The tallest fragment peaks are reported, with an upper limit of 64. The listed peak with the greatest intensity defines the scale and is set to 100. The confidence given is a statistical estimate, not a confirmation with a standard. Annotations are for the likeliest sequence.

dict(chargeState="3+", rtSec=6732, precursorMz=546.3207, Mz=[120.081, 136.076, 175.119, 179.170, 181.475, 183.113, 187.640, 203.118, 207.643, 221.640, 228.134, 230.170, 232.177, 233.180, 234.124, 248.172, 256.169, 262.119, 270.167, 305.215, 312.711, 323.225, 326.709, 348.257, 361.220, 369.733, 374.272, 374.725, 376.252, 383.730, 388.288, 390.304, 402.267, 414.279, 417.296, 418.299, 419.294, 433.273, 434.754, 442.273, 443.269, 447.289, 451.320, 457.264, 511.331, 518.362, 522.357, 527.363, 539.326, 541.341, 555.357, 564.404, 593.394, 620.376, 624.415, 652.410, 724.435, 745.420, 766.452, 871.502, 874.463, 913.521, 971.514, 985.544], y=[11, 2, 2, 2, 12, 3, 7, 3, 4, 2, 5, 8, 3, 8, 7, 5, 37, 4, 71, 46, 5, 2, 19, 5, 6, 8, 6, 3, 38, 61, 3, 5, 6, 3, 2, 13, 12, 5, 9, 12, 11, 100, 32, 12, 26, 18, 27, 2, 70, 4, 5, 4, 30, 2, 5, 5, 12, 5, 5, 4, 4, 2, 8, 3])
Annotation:
immonium F	120.081
int. IN	228.134
int. NF-CO	234.124
int. NF	262.119
b2++	270.167
intact tag	305.215
b3++	326.709
a1+	374.272
b4-H2O++	374.725
b4++	383.730
b1+	402.267
y1+	451.320
b5++	457.264
a2+	511.331
y2+	522.357
b2+	539.326
y3+	593.394
a3+	624.415
b3+	652.410
y4+	724.435
b4+	766.452
y5+	871.502
b5+	913.521
y6+	985.544
Top hit: [TMTpro]-PHINFMAAK[TMTpro] (very high, 99%)
Error: -0.8 ppm | Observed mass: 1635.940 Da

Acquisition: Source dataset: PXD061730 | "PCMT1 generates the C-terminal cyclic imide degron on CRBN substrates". Species in the dataset: Homo sapiens and Mus musculus. The sample was digested using trypsin. MS2 spectra: HCD, acquired on Orbitrap Eclipse.